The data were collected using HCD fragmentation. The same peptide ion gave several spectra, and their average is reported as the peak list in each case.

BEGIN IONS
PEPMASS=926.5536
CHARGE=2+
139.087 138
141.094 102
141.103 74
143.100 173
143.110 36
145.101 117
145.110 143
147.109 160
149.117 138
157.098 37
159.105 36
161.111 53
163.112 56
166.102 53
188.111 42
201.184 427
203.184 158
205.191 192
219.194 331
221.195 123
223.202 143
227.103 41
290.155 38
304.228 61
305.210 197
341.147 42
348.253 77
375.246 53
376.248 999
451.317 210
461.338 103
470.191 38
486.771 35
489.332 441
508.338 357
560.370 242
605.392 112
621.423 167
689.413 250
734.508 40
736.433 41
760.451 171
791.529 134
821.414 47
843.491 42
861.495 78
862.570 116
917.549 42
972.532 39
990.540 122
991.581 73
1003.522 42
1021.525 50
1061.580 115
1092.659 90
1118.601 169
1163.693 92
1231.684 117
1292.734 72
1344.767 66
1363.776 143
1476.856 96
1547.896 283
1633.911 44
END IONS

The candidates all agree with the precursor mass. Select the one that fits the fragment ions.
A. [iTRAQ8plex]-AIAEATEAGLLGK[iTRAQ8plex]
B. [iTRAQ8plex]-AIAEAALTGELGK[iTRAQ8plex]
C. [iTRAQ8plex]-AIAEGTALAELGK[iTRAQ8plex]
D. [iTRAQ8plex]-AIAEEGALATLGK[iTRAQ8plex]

A, peptide [iTRAQ8plex]-AIAEATEAGLLGK[iTRAQ8plex]. Matched b and y ions per candidate: 22 for A, 15 for B, 13 for C and 13 for D.

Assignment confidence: 0.99
Fragment ions:
- b1, 376.248
- b2, 489.332
- y2, 508.338
- b4, 689.413
- b3, 560.370
- y1, 451.317
- whole tag, 305.210
- b5, 760.451
- b9, 1118.601
- y3, 621.423
- y11, 1363.776
- y5, 791.529
- b7, 990.540
- b10, 1231.684
- y6, 862.570
- b8, 1061.580
- a2, 461.338
- y12, 1476.856
- y9, 1163.693
- y8, 1092.659
- b6, 861.495
- a1, 348.253
- y10, 1292.734
- b11, 1344.767
- precursor-18^2, 917.549
- b6-18, 843.491
- y4, 734.508
- b7-18, 972.532